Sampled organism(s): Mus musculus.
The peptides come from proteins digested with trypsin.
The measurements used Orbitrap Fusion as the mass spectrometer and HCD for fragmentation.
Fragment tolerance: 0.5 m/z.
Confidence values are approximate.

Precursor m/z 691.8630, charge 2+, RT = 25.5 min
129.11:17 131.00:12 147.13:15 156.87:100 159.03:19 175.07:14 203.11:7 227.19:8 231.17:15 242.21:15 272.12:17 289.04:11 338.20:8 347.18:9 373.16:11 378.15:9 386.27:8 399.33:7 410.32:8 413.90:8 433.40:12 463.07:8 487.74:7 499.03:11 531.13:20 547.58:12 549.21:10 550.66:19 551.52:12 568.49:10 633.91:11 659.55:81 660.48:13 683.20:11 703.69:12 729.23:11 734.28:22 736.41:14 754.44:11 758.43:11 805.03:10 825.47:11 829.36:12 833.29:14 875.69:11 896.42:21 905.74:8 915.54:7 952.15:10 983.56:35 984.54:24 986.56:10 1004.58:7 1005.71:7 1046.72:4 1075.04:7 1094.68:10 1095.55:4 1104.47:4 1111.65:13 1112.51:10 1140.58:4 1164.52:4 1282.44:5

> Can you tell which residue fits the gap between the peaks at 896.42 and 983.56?
The observed gap, 87.14, agrees with the residue mass of serine (S), 87.03.

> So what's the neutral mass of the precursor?
1381.711 Da = 2 × (m/z − 1.00728).

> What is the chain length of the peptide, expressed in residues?
13 amino acid residues.

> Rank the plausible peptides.
#1 SALQSAAWQGHVK	0.99

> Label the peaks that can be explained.
129.11 y1-H2O+, 131.00 a2+, 147.13 y1+, 272.12 b3+, 378.15 y6++, 736.41 y6-H2O+, 754.44 y6+, 825.47 y7+, 896.42 y8+, 915.54 a9+, 983.56 y9+, 984.54 y9+ iso1, 1111.65 y10+, 1112.51 y10+ iso1

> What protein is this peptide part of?
Ankyrin repeat domain 50 (Ankrd50, F7BE84), residues 977 to 989.